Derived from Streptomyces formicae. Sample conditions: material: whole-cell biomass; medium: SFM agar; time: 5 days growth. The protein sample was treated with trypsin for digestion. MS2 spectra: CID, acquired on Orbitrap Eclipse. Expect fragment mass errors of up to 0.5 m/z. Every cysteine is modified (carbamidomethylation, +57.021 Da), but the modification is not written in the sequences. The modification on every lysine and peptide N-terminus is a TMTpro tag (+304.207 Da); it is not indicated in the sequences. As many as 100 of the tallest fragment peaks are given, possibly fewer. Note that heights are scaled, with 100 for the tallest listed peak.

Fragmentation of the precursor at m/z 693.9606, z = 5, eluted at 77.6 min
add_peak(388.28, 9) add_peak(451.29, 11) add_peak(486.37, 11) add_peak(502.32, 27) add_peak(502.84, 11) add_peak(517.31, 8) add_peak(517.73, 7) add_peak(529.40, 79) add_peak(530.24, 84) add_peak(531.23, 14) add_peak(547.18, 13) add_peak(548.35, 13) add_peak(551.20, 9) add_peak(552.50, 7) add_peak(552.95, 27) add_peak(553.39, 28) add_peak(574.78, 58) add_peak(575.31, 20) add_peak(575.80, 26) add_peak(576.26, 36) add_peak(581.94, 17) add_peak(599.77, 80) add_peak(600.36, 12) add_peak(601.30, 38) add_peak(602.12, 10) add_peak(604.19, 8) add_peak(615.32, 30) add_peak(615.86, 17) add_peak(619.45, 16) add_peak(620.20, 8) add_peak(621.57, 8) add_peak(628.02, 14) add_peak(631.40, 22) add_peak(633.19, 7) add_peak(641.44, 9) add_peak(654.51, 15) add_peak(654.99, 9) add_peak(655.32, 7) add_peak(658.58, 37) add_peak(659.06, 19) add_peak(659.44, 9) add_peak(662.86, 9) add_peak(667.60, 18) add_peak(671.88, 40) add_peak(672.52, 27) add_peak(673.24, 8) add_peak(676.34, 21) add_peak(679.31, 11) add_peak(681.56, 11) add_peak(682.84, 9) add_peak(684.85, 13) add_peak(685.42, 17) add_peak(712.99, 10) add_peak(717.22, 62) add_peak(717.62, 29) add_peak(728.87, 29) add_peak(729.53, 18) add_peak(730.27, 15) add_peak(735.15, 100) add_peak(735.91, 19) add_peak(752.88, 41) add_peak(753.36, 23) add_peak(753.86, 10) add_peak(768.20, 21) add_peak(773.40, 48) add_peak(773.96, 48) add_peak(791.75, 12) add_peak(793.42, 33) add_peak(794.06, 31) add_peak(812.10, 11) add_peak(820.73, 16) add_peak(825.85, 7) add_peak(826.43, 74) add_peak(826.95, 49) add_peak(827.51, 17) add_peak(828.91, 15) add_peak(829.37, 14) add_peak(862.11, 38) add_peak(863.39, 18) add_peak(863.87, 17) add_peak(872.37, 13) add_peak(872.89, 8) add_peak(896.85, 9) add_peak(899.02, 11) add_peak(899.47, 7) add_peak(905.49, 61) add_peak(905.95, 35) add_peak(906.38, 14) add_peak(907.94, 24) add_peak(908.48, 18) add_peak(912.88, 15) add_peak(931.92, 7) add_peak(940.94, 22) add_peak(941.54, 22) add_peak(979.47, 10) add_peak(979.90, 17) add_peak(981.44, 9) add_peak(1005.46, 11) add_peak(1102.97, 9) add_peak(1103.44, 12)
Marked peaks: y4 (530.24) | y5 +A (601.30) | y10++ (752.88) | y11++ +F (826.43) | y12++ +A (862.11) | y13++ +S (905.49) | y13+++ (604.19) | y14++ +A (940.94) | y15++ +E (1005.46) | b3 +VLH (654.51) | b8++ (615.32) | b9++ +L (671.88) | b11++ +NE (793.42) | b12++ +A (828.91) | b13++ +S (872.37) | b14++ +A (907.94) | b15++ +F (981.44) | b17++ +DQ (1102.97) | y14-H2O++ (931.92) | b2 or y6++ (517.31) | y4 iso1 (531.23) | y5 iso1 (602.12)
Sequences that fit:
1. VLHDAYPELNEASAFDQIDKAPEER: 0.99
Molecular formula: C141[13C]14H239N35[15N]4O50
Calculated monoisotopic mass: 3464.7709 Da
Precursor error: -1.2 ppm
Share of listed intensity explained: 27%
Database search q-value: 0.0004
Taxon: Streptomyces formicae